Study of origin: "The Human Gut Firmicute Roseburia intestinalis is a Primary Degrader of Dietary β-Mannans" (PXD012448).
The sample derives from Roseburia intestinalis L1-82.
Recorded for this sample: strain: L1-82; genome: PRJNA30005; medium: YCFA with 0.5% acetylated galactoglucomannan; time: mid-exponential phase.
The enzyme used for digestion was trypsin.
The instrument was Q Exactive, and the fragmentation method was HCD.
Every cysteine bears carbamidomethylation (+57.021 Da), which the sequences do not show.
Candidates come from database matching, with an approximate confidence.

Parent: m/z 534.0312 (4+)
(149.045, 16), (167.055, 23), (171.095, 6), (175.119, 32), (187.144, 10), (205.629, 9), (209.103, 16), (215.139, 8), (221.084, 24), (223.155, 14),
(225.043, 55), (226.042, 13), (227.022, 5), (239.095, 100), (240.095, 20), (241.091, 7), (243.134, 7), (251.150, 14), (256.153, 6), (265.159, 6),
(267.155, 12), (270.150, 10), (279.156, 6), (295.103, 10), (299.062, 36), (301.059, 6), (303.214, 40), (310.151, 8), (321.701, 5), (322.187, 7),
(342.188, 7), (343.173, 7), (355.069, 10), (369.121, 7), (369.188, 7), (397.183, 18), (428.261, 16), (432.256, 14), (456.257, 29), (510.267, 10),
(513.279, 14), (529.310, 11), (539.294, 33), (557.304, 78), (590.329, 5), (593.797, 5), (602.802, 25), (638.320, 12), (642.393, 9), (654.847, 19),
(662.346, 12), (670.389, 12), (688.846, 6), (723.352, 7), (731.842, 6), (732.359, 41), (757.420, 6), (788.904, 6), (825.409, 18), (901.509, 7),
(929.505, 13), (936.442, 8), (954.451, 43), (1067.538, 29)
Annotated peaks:
- 175.119: y1
- 303.214: y2
- 432.256: y3
- 267.155: y4++
- 662.346: y5
- 825.409: y6
- 954.451: y7
- 1067.538: y8
- 602.802: y9++
- 638.320: y10++
- 688.846: y11++
- 732.359: y12++
- 788.904: y13++
- 343.173: b3
- 456.257: b4
- 557.304: b5
- 279.156: b5++
- 670.389: b6
- 757.420: b7
- 929.505: b9
- 590.329: b11++
- 654.847: b12++
- 936.442: y7-H2O
- 593.797: y9-H2O++
- 723.352: y12-H2O++
- 539.294: b5-H2O
- 270.150: b5-H2O++
- 428.261: a4
- 529.310: a5
- 642.393: a6
- 901.509: a9
- 187.144: int(IT-CO)
- 209.103: int(AH)
- 215.139: int(IT)
- 223.155: int(HI-CO)
- 243.134: int(IE)
- 251.150: int(HI)
- 310.151: int(TAH)
- 322.187: int(AHI)
- 397.183: int(STAH)
Top hit: ERGITISTAHIEYETEKR
Est. probability: 0.99
Mods: none
Elemental formula: C91H149N27O32
Calculated monoisotopic mass: 2132.0862 Da
Explained intensity: 62%
Cleavages seen: 15 of 17
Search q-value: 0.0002
Protein's organism: Roseburia intestinalis